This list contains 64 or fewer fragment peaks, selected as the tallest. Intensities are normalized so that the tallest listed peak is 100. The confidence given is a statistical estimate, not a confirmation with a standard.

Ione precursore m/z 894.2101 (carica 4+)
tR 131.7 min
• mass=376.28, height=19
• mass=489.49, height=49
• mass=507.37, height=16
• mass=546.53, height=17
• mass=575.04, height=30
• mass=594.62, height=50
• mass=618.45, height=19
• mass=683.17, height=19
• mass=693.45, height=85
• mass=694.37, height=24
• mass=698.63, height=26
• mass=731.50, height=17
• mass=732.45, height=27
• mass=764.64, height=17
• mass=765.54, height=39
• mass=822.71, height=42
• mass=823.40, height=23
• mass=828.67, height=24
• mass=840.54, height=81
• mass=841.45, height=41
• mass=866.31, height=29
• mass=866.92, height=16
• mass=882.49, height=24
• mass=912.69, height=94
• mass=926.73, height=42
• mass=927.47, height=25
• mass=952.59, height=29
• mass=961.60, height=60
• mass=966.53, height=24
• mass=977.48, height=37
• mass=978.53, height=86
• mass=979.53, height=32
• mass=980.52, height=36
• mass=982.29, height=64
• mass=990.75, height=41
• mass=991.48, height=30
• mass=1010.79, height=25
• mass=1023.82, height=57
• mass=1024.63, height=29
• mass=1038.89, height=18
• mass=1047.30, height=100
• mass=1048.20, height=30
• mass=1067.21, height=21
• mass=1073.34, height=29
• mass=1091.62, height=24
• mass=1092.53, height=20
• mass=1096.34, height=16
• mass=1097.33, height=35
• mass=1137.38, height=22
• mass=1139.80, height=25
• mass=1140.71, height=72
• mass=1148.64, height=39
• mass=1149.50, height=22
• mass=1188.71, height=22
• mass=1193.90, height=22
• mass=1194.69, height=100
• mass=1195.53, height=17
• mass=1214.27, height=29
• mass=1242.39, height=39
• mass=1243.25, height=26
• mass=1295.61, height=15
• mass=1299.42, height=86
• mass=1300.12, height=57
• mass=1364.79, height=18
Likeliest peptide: [TMT6plex]-GVMTTGSDIGFSVIQAHDVQNPLHFGEMK[TMT6plex]
Assignment confidence: confident, 99%
Calculated monoisotopic mass: 3572.8162 Da | Mass error: -1.4 ppm | Explained intensity: 50% | Bond coverage: 18 of 28 | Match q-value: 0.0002 | Protein's organism: Homo sapiens
Identified fragments: 376.28 y1; 507.37 y2; 594.62 y8²⁺; 693.45 y4; 694.37 y4 iso1; 698.63 y16³⁺; 731.50 y17³⁺; 828.67 y20³⁺; 840.54 y5; 841.45 y5 iso1; 866.31 y21³⁺; 926.73 y14²⁺; 952.59 y24³⁺; 977.48 y6; 978.53 b8; 979.53 b8 iso1; 990.75 y15²⁺; 1023.82 b18²⁺; 1047.30 y16²⁺; 1067.21 b28³⁺; 1073.34 b19²⁺; 1091.62 b9; 1092.53 b9 iso1; 1137.38 b20²⁺; 1148.64 b10; 1149.50 b10 iso1; 1242.39 y20²⁺; 1295.61 b11; 1299.42 b23²⁺; 1364.79 b12-H2O

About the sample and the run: The sample derives from Homo sapiens. Enzymatic digestion was performed using trypsin. For these measurements the instrument was Orbitrap Fusion Lumos and fragmentation was done by CID. Expect fragment mass errors of up to 0.5 m/z.